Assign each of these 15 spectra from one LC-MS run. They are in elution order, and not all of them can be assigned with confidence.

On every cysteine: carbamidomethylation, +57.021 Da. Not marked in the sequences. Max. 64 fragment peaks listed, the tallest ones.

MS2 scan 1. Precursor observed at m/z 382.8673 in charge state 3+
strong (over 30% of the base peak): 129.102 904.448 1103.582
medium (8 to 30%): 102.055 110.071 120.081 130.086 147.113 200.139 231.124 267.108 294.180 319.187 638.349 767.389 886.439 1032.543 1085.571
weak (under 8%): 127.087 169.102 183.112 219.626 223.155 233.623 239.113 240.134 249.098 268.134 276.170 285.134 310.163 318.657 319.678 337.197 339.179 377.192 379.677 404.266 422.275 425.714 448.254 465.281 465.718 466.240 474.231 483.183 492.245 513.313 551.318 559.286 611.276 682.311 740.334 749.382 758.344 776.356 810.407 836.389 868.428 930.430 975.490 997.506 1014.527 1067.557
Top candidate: AKHESEK[Carbamyl]FK
Conf.: low, 55%
Alternatives: AK[Carbamyl]HESEKFK (very low, 20%)
The doubt is over which residue is modified.
Explained peaks, taking the likeliest candidate: {"147.113": "y1", "294.180": "y2", "465.281": "y3", "474.231": "y7++", "200.139": "b2", "337.197": "b3", "169.102": "b3++", "466.240": "b4", "233.623": "b4++", "682.311": "b6", "129.102": "y1-H2O", "130.086": "y1-NH3", "276.170": "y2-H2O", "448.254": "y3-NH3", "930.430": "y7-NH3", "465.718": "y7-NH3++", "183.112": "b2-NH3", "319.187": "b3-H2O", "268.134": "b5-H2O++", "836.389": "b7-NH3", "377.192": "prec-NH3+++", "483.183": "internal HESE", "102.055": "imm(E)", "110.071": "imm(H)", "120.081": "imm(F)"}

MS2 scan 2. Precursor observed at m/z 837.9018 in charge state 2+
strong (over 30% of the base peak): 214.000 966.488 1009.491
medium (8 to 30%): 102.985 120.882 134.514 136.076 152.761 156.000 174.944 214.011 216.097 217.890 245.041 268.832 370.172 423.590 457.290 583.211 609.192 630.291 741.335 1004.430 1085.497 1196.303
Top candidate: GASYSSIPK[Acetyl]FSSDASK via the M+1 peak
Conf.: very low, 30%
Alternatives: GASYSSIPKFSSDASK[Acetyl] via the M+1 peak (very low, 10%)
The doubt is over which residue is modified.
Explained peaks, taking the likeliest candidate: {"741.335": "y7", "216.097": "b3", "136.076": "imm(Y)"}

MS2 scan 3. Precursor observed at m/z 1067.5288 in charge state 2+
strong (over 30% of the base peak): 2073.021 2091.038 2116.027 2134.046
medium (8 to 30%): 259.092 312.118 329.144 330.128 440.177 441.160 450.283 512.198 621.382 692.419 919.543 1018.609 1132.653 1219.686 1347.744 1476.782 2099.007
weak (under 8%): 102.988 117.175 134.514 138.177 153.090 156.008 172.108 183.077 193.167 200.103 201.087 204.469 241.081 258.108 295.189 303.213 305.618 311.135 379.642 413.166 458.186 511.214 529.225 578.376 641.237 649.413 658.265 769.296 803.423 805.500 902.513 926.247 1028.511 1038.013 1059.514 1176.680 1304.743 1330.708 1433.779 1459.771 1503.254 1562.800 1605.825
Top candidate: QAEEAEEQSNVNLAK[Carbamyl]FRK
Conf.: high, 90%
Alternatives: n/a
Molecular formula: C89H144N28O33 | Calculated monoisotopic mass: 2133.0451 Da | Matched intensity: 45% | Backbone bonds with an ion: 15 of 17
Explained peaks: {"303.213": "y2", "450.283": "y3", "621.382": "y4", "692.419": "y5", "805.500": "y6", "919.543": "y7", "1018.609": "y8", "1132.653": "y9", "1219.686": "y10", "1347.744": "y11", "1476.782": "y12", "1605.825": "y13", "803.423": "y13++", "200.103": "b2", "329.144": "b3", "458.186": "b4", "529.225": "b5", "658.265": "b6", "902.513": "y7-NH3", "1330.708": "y11-NH3", "1459.771": "y12-NH3", "183.077": "b2-NH3", "311.135": "b3-H2O", "312.118": "b3-NH3", "440.177": "b4-H2O", "441.160": "b4-NH3", "511.214": "b5-H2O", "512.198": "b5-NH3", "641.237": "b6-NH3", "769.296": "b7-H2O", "172.108": "a2", "2134.046": "prec", "330.128": "internal AEE"}

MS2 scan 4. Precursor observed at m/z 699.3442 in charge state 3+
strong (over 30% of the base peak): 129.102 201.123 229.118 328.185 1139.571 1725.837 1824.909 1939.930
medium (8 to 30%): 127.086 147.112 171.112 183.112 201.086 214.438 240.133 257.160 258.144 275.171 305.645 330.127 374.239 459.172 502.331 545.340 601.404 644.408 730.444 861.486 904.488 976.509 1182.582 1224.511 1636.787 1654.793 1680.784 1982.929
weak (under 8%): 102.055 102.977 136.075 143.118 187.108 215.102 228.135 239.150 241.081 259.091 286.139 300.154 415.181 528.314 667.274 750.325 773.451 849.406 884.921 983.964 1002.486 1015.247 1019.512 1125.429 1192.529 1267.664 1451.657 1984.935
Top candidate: IDVAEEEKYDMEVK[Carbamyl]VQK
Conf.: high, 90%
Alternatives: n/a
Molecular formula: C90H146N22O33S | Calculated monoisotopic mass: 2095.0143 Da | Matched intensity: 47% | Backbone bonds with an ion: 13 of 16
Explained peaks: {"147.112": "y1", "275.171": "y2", "374.239": "y3", "545.340": "y4", "644.408": "y5", "773.451": "y6", "904.488": "y7", "1019.512": "y8", "1182.582": "y9", "849.406": "y13++", "884.921": "y14++", "1982.929": "y16", "229.118": "b2", "328.185": "b3", "1192.529": "b10", "129.102": "y1-H2O", "257.160": "y2-H2O", "258.144": "y2-NH3", "528.314": "y4-NH3", "1002.486": "y8-NH3", "1680.784": "y13-NH3", "201.123": "a2", "286.139": "internal DVA", "300.154": "internal VAE", "330.127": "internal AEE", "415.181": "internal DVAE", "459.172": "internal AEEE", "102.055": "imm(E)", "136.075": "imm(Y)"}

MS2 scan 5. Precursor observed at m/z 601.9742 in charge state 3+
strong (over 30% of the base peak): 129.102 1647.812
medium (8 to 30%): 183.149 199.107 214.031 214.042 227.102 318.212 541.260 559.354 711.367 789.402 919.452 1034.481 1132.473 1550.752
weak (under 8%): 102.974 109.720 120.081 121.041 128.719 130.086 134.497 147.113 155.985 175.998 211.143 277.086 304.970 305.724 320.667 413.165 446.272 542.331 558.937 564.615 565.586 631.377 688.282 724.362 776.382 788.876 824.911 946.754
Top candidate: IPEGEKVDFDDIQK[Carbamyl]K
Conf.: low, 40%
Alternatives: n/a
Explained peaks: {"147.113": "y1", "318.212": "y2", "446.272": "y3", "559.354": "y4", "789.402": "y6", "211.143": "b2", "129.102": "y1-H2O", "130.086": "y1-NH3", "542.331": "y4-NH3", "919.452": "y7-NH3", "1034.481": "y8-NH3", "788.876": "y13-NH3++", "183.149": "a2", "413.165": "internal PEGE", "541.260": "internal PEGEK", "120.081": "imm(F)"}

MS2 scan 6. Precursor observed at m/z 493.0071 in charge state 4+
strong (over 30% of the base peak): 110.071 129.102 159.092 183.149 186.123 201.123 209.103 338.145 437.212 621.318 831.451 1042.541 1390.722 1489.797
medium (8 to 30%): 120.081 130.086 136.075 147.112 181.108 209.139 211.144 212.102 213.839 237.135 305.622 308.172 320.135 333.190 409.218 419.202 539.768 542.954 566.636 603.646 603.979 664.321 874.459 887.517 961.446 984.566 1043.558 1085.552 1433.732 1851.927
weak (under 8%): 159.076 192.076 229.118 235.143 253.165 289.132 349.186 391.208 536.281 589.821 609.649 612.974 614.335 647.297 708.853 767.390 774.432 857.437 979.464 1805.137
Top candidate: unknown

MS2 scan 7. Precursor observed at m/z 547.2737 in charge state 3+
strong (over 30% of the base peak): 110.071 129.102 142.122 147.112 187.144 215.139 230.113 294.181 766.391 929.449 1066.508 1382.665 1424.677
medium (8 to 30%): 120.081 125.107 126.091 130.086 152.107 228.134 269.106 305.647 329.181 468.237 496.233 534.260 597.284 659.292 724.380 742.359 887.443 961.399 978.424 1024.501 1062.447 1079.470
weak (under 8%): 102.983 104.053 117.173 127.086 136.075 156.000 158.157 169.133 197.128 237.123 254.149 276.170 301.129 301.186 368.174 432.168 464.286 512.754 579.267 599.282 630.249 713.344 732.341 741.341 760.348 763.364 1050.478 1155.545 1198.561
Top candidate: LTGAVMHYGNMK[Acetyl]FK via the M+1 peak
Conf.: very high, 99%
Alternatives: n/a
Molecular formula: C74H115N19O19S2 | Calculated monoisotopic mass: 1637.8058 Da | Matched intensity: 63% | Backbone bonds with an ion: 9 of 13
Explained peaks: {"147.112": "y1", "294.181": "y2", "464.286": "y3", "766.391": "y6", "929.449": "y7", "1066.508": "y8", "599.282": "y9++", "1424.677": "y12", "763.364": "y13++", "215.139": "b2", "129.102": "y1-H2O", "130.086": "y1-NH3", "276.170": "y2-H2O", "197.128": "b2-H2O", "254.149": "b3-H2O", "579.267": "b11-H2O++", "187.144": "a2", "228.134": "internal GAV", "230.113": "internal TGA", "269.106": "internal MH", "301.129": "internal HY", "329.181": "internal TGAV", "368.174": "internal VMH", "432.168": "internal MHY", "104.053": "imm(M)", "110.071": "imm(H)", "120.081": "imm(F)", "126.091": "imm(K(ac)-NH3)", "136.075": "imm(Y)"}

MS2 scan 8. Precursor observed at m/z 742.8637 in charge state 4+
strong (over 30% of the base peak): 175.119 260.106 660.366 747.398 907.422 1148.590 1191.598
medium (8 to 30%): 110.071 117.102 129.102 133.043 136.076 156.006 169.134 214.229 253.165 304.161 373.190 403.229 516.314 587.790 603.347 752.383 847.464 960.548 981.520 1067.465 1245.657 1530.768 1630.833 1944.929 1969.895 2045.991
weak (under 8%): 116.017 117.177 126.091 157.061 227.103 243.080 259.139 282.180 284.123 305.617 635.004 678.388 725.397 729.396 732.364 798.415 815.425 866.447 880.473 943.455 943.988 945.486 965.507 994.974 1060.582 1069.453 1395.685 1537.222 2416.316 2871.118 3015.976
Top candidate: VCLLHEKTPVSEHVTK[Acetyl]CCSGSLVER via the M+1 peak
Conf.: very high, 99%
Alternatives: n/a
Molecular formula: C124H207N37O41S3 | Calculated monoisotopic mass: 2966.4412 Da | Matched intensity: 53% | Backbone bonds with an ion: 16 of 24
Explained peaks: {"175.119": "y1", "304.161": "y2", "403.229": "y3", "516.314": "y4", "603.347": "y5", "660.366": "y6", "747.398": "y7", "907.422": "y8", "1067.465": "y9", "260.106": "b2", "373.190": "b3", "752.383": "b6", "880.473": "b7", "981.520": "b8", "1530.768": "b13", "815.425": "b14++", "729.396": "y7-H2O", "1969.895": "y17-NH3", "110.071": "imm(H)", "126.091": "imm(K(ac)-NH3)", "133.043": "imm(C(cam))"}

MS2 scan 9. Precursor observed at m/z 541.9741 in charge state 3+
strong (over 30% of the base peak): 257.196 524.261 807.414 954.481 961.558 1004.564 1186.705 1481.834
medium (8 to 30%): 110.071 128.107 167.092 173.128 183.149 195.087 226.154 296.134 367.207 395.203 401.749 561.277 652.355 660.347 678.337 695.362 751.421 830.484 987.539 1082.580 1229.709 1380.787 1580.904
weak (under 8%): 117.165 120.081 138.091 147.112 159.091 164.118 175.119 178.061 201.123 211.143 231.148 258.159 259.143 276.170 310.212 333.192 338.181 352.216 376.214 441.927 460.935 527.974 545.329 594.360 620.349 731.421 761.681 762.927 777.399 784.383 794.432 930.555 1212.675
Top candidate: VTGHPKPIVK[Carbamyl]WYR
Conf.: high, 90%
Alternatives: n/a
Molecular formula: C77H118N22O17 | Calculated monoisotopic mass: 1622.9045 Da | Matched intensity: 28% | Backbone bonds with an ion: 9 of 12
Explained peaks: {"175.119": "y1", "338.181": "y2", "524.261": "y3", "695.362": "y4", "794.432": "y5", "1004.564": "y7", "1229.709": "y9", "762.927": "y12++", "201.123": "b2", "395.203": "b4", "620.349": "b6", "830.484": "b8", "678.337": "y4-NH3", "777.399": "y5-NH3", "987.539": "y7-NH3", "1212.675": "y9-NH3", "173.128": "a2", "367.207": "a4", "296.134": "internal TGH", "310.212": "internal PIV", "110.071": "imm(H)", "159.091": "imm(W)"}

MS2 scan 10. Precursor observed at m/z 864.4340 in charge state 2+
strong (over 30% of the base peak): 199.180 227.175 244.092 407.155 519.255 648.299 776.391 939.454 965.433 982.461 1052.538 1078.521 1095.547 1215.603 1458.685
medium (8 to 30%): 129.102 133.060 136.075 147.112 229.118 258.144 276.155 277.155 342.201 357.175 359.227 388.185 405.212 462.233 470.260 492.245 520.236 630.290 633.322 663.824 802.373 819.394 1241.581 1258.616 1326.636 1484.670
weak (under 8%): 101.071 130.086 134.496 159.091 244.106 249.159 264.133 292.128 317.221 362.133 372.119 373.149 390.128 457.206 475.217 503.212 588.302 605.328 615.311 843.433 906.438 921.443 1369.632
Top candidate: ILDQYLYK[Carbamyl]EGWEK
Conf.: high, 90%
Alternatives: n/a
Molecular formula: C81H118N18O24 | Calculated monoisotopic mass: 1726.8566 Da | Matched intensity: 66% | Backbone bonds with an ion: 11 of 12
Explained peaks: {"147.112": "y1", "276.155": "y2", "462.233": "y3", "519.255": "y4", "648.299": "y5", "819.394": "y6", "982.461": "y7", "1095.547": "y8", "1258.616": "y9", "227.175": "b2", "342.201": "b3", "470.260": "b4", "633.322": "b5", "129.102": "y1-H2O", "130.086": "y1-NH3", "258.144": "y2-H2O", "630.290": "y5-H2O", "802.373": "y6-NH3", "965.433": "y7-NH3", "1078.521": "y8-NH3", "1241.581": "y9-NH3", "1369.632": "y10-NH3", "1484.670": "y11-NH3", "615.311": "b5-H2O", "199.180": "a2", "605.328": "a5", "229.118": "internal LD", "244.092": "internal DQ", "244.106": "internal GW", "249.159": "internal YL-CO", "264.133": "internal QY-CO", "277.155": "internal YL", "292.128": "internal QY", "357.175": "internal LDQ", "373.149": "internal EGW", "405.212": "internal QYL", "407.155": "internal DQY", "520.236": "internal LDQY", "101.071": "imm(Q)", "136.075": "imm(Y)", "159.091": "imm(W)"}

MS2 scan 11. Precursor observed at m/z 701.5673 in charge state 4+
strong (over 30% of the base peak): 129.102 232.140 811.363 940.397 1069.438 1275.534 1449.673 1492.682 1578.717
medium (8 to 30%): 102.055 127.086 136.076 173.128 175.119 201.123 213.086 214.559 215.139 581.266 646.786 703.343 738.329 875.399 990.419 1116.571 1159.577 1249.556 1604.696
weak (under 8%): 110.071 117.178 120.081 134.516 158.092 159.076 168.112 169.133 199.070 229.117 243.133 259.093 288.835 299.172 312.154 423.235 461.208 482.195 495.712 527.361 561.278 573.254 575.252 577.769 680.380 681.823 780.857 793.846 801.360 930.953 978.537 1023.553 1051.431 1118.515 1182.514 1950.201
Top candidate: ASGEHVTEEEIESLMK[Acetyl]DGDKNNDGR via the M+1 peak
Conf.: very high, 99%
Alternatives: n/a
Molecular formula: C112H180N34O48S | Calculated monoisotopic mass: 2801.2410 Da | Matched intensity: 40% | Backbone bonds with an ion: 14 of 24
Explained peaks: {"175.119": "y1", "232.140": "y2", "461.208": "y4", "575.252": "y5", "703.343": "y6", "875.399": "y8", "990.419": "y9", "495.712": "y9++", "159.076": "b2", "482.195": "b5", "581.266": "b6", "811.363": "b8", "940.397": "b9", "1069.438": "b10", "1182.514": "b11", "158.092": "y1-NH3", "1051.431": "b10-H2O", "102.055": "imm(E)", "110.071": "imm(H)"}

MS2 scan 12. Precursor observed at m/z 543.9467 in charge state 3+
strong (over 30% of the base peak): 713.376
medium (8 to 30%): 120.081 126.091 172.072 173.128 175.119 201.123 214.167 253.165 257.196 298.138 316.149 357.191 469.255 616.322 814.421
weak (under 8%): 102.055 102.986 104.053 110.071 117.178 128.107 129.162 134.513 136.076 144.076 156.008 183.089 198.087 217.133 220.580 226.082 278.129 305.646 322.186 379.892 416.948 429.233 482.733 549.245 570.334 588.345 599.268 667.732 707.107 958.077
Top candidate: VTDLSEK[Acetyl]TPFFFR via the M+1 peak
Conf.: very high, 99%
Alternatives: n/a
Molecular formula: C77H113N17O22 | Calculated monoisotopic mass: 1627.8246 Da | Matched intensity: 62% | Backbone bonds with an ion: 9 of 12
Explained peaks: {"175.119": "y1", "322.186": "y2", "469.255": "y3", "616.322": "y4", "713.376": "y5", "357.191": "y5++", "814.421": "y6", "201.123": "b2", "316.149": "b3", "429.233": "b4", "298.138": "b3-H2O", "173.128": "a2", "102.055": "imm(E)", "120.081": "imm(F)", "126.091": "imm(K(ac)-NH3)"}

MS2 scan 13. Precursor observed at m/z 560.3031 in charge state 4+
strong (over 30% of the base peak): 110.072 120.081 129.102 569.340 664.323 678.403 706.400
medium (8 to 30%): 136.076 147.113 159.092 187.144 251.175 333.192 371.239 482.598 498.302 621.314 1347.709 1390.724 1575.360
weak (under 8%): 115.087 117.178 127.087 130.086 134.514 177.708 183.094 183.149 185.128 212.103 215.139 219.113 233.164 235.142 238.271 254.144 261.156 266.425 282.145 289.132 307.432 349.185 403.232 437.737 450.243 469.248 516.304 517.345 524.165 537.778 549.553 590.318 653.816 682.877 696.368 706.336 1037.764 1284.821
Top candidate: LRVEAHVYGK[Acetyl]PNPICKWK via the M+1 peak
Conf.: low, 45%
Alternatives: LRVEAHVYGKPNPICK[Acetyl]WK via the M+1 peak (low, 45%)
The doubt is over which residue is modified.
Explained peaks, taking the likeliest candidate: {"147.113": "y1", "333.192": "y2", "621.314": "y4", "498.302": "b4", "569.340": "b5", "706.400": "b6", "403.232": "b7++", "129.102": "y1-H2O", "130.086": "y1-NH3", "127.087": "b2-NH3++", "678.403": "a6", "110.072": "imm(H)", "136.076": "imm(Y)", "159.092": "imm(W)"}

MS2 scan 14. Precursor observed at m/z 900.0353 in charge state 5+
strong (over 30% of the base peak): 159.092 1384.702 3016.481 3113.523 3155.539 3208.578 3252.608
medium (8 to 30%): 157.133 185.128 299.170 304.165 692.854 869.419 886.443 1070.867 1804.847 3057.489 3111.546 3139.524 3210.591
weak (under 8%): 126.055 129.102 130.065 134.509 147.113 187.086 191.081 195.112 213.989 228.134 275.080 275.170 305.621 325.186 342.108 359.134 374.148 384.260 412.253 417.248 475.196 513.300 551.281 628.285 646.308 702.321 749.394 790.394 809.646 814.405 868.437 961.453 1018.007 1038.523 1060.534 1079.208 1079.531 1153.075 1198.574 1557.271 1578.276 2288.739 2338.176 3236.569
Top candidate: ALNLTCNVWGDPPPEVSWLK[Acetyl]N[Deamidated]EKPLTSDDHCSLKFEAGK
Conf.: very low, 35%
Alternatives: ALNLTCNVWGDPPPEVSWLKNEK[Acetyl]PLTSDDHCSLKFEAGK via the M+1 peak (very low, 30%); ALNLTCNVWGDPPPEVSWLK[Acetyl]NEKPLTSDDHCSLKFEAGK via the M+1 peak (very low, 25%)
Explained peaks, taking the likeliest candidate: {"147.113": "y1", "275.170": "y3", "551.281": "y5", "646.308": "y11++", "1804.847": "y16", "3155.539": "y27", "1578.276": "y27++", "3252.608": "y28", "185.128": "b2", "299.170": "b3", "412.253": "b4", "513.300": "b5", "886.443": "b8", "129.102": "y1-H2O", "868.437": "b8-H2O", "869.419": "b8-NH3", "157.133": "a2", "384.260": "a4", "359.134": "internal WGD", "374.148": "internal CNV", "475.196": "internal TCNV", "159.092": "imm(W)"}

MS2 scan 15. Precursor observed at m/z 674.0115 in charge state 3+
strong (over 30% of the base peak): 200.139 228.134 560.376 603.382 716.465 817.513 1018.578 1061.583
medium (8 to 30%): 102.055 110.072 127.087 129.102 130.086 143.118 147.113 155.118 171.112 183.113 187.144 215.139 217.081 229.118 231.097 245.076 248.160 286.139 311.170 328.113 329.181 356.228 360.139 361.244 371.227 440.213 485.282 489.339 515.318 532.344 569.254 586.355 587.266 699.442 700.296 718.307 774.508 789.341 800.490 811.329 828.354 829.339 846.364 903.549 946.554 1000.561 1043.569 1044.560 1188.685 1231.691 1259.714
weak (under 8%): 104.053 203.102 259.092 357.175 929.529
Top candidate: NLTEEMAGLDETIAK[Carbamyl]LTK
Conf.: high, 90%
Alternatives: n/a
Molecular formula: C85H146N22O32S | Calculated monoisotopic mass: 2019.0194 Da | Matched intensity: 78% | Backbone bonds with an ion: 15 of 17
Explained peaks: {"147.113": "y1", "248.160": "y2", "361.244": "y3", "532.344": "y4", "603.382": "y5", "716.465": "y6", "817.513": "y7", "946.554": "y8", "1061.583": "y9", "1231.691": "y11", "228.134": "b2", "329.181": "b3", "587.266": "b5", "718.307": "b6", "789.341": "b7", "846.364": "b8", "129.102": "y1-H2O", "130.086": "y1-NH3", "515.318": "y4-NH3", "586.355": "y5-NH3", "699.442": "y6-NH3", "800.490": "y7-NH3", "929.529": "y8-NH3", "1043.569": "y9-H2O", "1044.560": "y9-NH3", "311.170": "b3-H2O", "440.213": "b4-H2O", "569.254": "b5-H2O", "700.296": "b6-H2O", "828.354": "b8-H2O", "829.339": "b8-NH3", "200.139": "a2", "143.118": "internal GL-CO", "171.112": "internal GL", "187.144": "internal LT-CO", "203.102": "internal TE-CO", "215.139": "internal LT", "217.081": "internal DE-CO", "229.118": "internal LD", "231.097": "internal TE", "245.076": "internal DE", "259.092": "internal EE", "286.139": "internal GLD", "356.228": "internal IAK[Carbamyl]", "357.175": "internal AGLD", "360.139": "internal TEE", "102.055": "imm(E)", "104.053": "imm(M)"}

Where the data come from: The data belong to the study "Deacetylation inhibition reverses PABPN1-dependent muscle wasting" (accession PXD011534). Species: Mus musculus. Muscle protein reduced (DTT), alkylated (IAA), trypsin-digested; acetyl-lysine peptides enriched with PTMScan immunoaffinity beads, C18 cleanup; one-hour gradient on Q Exactive HF, technical duplicates. Sample details: genotype: PABPN1 knockdown (shRNA); extract: acetyl-lysine peptide enrichment. Cleaved with trypsin.